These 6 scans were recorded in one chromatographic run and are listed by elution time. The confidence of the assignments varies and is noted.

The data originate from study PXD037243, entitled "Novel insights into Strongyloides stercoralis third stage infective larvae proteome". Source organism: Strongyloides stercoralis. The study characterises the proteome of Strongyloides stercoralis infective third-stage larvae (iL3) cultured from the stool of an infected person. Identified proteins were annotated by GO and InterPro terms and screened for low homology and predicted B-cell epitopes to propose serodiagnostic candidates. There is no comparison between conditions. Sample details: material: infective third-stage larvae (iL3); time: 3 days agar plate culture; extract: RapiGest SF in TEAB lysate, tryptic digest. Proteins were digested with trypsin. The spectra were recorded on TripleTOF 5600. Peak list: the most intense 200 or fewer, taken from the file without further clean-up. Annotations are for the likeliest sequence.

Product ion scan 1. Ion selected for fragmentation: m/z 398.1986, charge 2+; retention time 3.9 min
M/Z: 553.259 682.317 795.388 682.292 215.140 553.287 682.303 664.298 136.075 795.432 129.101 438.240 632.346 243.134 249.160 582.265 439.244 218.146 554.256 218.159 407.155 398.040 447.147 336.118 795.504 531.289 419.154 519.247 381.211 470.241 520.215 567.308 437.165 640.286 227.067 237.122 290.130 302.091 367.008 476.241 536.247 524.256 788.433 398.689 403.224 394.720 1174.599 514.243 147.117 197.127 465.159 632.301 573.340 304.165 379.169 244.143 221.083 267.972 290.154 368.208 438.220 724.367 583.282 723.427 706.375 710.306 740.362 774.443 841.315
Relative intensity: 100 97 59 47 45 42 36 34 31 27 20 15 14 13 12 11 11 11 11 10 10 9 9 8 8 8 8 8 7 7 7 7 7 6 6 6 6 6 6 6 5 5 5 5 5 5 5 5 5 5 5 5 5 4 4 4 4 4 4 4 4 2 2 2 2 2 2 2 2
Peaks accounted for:
- 129.101: y1-18
- 136.075: imm. Y
- 215.140: a2
- 218.146: y2
- 243.134: b2
- 336.118: int(DGY)
- 381.211: y3
- 407.155: int(DGYA)
- 438.240: y4
- 465.159: int(EDGY)
- 553.259: y5
- 664.298: y6-18
- 682.303: y6
- 795.388: parent
Suggested sequence: IEDGYAK
Estimated confidence: fairly high

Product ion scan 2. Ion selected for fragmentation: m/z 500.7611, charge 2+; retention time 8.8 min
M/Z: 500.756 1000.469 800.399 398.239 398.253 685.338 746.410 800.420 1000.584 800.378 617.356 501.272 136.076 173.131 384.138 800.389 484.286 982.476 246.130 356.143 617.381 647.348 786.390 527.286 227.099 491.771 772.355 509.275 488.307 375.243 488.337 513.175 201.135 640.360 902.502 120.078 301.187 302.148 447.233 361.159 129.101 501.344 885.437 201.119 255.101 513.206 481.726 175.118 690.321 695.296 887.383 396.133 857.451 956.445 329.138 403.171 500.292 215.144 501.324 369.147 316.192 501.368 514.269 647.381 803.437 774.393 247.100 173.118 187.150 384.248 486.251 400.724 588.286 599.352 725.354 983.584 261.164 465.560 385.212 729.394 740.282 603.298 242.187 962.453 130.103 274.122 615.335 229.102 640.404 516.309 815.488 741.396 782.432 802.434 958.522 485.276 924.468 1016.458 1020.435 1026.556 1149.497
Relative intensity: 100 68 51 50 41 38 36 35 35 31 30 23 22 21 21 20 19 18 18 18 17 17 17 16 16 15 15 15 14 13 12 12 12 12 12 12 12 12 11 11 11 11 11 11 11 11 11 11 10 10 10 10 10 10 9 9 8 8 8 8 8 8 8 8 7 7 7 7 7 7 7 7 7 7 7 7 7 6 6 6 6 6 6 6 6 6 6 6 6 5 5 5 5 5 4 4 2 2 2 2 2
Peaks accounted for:
- 136.076: imm. Y
- 215.144: b2
- 316.192: b3
- 588.286: y4
- 685.338: y5
- 786.390: y6
Suggested sequence: TLTPSYYR
Estimated confidence: medium

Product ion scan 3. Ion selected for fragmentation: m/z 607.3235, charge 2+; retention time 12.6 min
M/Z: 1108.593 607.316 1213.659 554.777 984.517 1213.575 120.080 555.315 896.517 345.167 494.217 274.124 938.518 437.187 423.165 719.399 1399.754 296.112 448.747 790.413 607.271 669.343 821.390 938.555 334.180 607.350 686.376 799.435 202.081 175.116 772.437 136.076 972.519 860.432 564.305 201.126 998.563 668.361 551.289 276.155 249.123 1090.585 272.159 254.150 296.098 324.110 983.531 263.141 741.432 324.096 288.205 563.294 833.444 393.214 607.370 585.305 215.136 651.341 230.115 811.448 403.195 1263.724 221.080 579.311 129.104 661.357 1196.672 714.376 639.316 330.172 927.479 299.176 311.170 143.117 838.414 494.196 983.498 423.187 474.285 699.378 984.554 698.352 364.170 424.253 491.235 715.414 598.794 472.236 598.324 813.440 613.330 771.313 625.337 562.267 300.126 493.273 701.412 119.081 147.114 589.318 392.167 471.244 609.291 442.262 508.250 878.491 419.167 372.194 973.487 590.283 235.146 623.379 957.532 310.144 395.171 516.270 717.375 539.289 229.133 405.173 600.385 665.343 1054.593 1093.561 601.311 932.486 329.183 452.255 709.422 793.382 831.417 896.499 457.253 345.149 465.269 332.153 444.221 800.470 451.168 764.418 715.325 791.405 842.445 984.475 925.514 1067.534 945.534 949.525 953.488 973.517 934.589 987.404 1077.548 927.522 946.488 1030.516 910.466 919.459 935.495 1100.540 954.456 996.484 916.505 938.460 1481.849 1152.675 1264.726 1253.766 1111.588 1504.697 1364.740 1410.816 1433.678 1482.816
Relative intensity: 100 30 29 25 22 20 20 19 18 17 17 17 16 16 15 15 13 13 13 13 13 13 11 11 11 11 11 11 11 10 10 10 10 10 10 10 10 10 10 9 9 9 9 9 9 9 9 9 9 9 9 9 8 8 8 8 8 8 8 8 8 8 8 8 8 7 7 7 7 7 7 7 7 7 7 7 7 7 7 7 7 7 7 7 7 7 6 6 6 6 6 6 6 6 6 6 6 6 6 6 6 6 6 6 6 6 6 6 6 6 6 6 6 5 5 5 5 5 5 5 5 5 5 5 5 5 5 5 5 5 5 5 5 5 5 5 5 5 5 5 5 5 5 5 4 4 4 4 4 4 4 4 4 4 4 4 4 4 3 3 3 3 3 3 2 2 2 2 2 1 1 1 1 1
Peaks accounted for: none
Suggested sequence: unidentified

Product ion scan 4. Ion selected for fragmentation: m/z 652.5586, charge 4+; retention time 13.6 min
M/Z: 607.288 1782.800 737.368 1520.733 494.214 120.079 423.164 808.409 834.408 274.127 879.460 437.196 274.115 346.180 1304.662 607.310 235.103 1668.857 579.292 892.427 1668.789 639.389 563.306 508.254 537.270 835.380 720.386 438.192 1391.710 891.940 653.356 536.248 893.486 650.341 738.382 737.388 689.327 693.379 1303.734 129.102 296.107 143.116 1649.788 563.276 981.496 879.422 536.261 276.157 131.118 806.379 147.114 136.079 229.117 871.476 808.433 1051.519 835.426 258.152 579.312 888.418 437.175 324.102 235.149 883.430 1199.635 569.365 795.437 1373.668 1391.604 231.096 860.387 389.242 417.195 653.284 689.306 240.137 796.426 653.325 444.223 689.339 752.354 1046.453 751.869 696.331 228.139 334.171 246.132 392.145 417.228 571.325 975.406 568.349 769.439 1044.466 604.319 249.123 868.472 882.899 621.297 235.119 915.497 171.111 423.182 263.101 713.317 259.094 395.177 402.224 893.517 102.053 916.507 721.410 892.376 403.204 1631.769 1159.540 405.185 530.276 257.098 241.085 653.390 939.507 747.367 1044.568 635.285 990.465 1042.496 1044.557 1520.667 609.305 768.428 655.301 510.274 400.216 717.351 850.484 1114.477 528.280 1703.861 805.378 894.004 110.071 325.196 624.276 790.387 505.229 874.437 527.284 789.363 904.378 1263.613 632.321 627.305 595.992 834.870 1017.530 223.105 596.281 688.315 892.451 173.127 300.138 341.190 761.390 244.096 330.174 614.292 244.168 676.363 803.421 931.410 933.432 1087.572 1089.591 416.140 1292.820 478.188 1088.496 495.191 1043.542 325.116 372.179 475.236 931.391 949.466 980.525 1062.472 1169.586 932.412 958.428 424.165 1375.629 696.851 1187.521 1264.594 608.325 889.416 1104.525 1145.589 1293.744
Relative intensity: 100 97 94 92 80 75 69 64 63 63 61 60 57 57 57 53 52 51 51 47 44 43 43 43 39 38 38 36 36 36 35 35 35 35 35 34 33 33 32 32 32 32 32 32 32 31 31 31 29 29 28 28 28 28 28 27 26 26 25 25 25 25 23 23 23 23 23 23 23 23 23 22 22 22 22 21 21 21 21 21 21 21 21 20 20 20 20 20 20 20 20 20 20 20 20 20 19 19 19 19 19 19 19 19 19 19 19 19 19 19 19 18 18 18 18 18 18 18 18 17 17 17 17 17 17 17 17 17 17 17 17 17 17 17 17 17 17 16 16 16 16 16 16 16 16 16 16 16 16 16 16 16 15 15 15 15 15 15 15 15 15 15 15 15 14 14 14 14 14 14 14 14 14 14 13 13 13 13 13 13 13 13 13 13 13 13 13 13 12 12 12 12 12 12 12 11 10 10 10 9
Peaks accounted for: none
Suggested sequence: no reliable match

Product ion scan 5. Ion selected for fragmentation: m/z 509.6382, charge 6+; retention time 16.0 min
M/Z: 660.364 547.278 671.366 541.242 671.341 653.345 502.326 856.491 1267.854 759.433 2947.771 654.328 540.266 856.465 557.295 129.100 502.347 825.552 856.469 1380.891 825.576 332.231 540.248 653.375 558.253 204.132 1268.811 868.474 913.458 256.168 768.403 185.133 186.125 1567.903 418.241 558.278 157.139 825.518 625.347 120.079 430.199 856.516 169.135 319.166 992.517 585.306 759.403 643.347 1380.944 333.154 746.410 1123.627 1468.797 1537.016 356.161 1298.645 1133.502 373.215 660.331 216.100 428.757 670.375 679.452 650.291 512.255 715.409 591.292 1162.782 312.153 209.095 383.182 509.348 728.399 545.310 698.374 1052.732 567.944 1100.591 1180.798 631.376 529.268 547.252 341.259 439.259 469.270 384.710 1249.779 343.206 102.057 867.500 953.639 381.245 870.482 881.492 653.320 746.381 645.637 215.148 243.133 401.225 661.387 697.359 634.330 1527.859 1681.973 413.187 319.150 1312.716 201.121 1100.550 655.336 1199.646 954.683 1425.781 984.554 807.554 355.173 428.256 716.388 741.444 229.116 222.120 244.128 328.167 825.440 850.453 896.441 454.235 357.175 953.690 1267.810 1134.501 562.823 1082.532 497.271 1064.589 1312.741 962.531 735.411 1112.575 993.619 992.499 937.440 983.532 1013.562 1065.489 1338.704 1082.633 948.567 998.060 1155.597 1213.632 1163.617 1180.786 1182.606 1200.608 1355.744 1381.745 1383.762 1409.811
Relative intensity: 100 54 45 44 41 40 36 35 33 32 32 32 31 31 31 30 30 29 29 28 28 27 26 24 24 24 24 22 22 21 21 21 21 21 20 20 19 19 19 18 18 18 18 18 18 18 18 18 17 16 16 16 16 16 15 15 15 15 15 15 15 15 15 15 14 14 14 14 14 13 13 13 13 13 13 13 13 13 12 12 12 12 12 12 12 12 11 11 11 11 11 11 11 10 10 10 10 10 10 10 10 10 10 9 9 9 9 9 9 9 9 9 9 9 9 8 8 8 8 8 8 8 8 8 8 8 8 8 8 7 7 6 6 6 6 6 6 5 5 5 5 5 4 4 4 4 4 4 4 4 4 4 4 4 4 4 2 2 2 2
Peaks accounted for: none
Suggested sequence: no reliable match

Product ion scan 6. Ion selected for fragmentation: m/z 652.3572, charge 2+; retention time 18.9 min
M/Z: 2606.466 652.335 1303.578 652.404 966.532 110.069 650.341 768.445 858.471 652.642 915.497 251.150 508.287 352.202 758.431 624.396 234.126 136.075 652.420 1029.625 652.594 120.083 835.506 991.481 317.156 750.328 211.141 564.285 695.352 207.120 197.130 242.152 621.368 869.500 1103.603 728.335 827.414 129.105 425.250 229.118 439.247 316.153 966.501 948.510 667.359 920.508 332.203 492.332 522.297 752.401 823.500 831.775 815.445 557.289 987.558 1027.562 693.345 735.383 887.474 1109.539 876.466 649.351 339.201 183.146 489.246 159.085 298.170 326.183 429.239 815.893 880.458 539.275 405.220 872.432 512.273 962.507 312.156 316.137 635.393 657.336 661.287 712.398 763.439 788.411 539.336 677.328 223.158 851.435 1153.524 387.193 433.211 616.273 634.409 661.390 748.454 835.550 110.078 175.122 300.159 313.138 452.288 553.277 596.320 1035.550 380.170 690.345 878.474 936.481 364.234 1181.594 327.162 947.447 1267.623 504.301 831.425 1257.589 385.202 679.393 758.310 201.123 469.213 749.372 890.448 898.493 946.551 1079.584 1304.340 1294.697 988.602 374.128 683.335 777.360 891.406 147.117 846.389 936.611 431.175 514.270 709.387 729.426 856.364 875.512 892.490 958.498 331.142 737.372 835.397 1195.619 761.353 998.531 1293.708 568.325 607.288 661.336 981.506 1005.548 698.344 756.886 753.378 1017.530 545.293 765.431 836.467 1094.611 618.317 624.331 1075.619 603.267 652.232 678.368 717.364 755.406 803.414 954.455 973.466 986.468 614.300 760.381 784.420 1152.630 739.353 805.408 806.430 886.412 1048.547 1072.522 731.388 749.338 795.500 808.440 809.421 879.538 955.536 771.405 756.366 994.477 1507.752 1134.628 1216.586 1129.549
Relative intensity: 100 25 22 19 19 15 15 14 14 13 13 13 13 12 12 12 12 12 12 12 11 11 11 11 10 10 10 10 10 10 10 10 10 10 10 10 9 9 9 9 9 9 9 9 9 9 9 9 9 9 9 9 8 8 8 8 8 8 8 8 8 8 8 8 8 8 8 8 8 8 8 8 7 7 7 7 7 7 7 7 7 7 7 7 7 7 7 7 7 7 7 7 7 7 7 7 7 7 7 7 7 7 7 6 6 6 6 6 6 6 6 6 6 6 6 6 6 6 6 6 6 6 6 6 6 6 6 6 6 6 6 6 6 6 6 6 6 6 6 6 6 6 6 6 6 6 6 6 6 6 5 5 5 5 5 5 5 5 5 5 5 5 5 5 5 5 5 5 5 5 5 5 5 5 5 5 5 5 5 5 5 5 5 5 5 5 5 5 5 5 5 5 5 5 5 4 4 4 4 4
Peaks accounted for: none
Suggested sequence: unidentified